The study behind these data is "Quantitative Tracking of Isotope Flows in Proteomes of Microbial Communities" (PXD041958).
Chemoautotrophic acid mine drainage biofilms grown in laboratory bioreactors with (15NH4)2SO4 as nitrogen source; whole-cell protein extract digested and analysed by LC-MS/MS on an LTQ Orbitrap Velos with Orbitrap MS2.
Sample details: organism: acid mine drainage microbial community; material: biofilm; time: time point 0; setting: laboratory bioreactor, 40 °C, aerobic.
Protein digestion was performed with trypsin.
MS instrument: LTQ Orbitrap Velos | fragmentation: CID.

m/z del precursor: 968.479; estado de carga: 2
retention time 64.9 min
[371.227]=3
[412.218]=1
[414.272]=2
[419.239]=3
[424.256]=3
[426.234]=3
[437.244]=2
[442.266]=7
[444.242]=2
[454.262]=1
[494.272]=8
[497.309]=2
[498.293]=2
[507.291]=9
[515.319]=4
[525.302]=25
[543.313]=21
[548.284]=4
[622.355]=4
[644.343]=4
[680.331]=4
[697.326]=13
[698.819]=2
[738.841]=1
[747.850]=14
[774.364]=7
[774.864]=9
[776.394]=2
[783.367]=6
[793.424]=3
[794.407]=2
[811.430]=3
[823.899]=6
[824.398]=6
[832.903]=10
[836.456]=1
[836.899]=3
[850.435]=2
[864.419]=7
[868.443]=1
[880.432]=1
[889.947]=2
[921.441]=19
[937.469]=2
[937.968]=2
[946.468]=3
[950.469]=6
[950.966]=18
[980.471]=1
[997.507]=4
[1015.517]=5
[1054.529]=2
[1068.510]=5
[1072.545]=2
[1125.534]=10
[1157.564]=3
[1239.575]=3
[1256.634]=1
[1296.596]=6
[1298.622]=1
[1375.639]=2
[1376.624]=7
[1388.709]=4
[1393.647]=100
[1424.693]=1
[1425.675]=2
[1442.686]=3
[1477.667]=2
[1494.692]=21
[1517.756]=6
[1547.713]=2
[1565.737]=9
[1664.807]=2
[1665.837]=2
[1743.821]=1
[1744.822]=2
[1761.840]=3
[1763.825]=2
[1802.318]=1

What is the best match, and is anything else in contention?
TGIVATPGNGFGPSGEGYVR (confidence 99%)

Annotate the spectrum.
b4 at 371.23 | a5 at 414.27 | y3-H2O at 419.24 | b5-H2O at 424.26 | b5 at 442.27 | y4 at 494.27 | a6 at 515.32 | b6-H2O at 525.30 | b6 at 543.31 | b7-H2O at 622.36 | y6 at 680.33 | y14++ at 697.33 | y15-H2O++ at 738.84 | y15++ at 747.85 | y16-H2O++ at 774.36 | y16-H2O++ isotope at 774.86 | y16++ at 783.37 | b9-H2O at 793.42 | b9-NH3 at 794.41 | b9 at 811.43 | y17-H2O++ at 823.90 | y17-NH3++ at 824.40 | y17++ at 832.90 | b10-H2O at 850.44 | y8 at 864.42 | b10 at 868.44 | y18-H2O++ at 880.43 | y9 at 921.44 | b11-H2O at 997.51 | b11 at 1015.52 | b12-H2O at 1054.53 | y10 at 1068.51 | b12 at 1072.55 | y11 at 1125.53 | y12 at 1239.58 | b14 at 1256.63 | y13 at 1296.60 | y14-H2O at 1375.64 | y14-NH3 at 1376.62 | y14 at 1393.65 | b16 at 1442.69 | y15-NH3 at 1477.67 | y15 at 1494.69 | y16-H2O at 1547.71 | y16 at 1565.74 | y17 at 1664.81 | b19-H2O at 1743.82 | b19-NH3 at 1744.82 | b19 at 1761.84

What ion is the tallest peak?
The peak at m/z 1393.647 is the ion y14, which here means the last 14 residues (PGNGFGPSGEGYVR), charge 1+.

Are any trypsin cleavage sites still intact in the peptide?
None present.

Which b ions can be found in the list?
b4, b5, b6, b9, b10, b11, b12, b14, b16 and b19.